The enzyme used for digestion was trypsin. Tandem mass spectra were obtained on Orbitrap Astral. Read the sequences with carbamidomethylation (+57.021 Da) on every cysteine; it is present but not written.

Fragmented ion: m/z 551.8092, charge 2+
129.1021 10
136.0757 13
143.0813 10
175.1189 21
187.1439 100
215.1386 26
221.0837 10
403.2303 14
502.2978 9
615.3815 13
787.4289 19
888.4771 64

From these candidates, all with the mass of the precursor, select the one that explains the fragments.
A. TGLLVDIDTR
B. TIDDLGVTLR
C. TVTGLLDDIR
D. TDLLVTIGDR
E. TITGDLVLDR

E (TITGDLVLDR).

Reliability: near certain
Marked peaks: y1 at 175.1189, a2 at 187.1439, b2 at 215.1386, y3 at 403.2303, y4 at 502.2978, y5 at 615.3815, y7 at 787.4289, y8 at 888.4771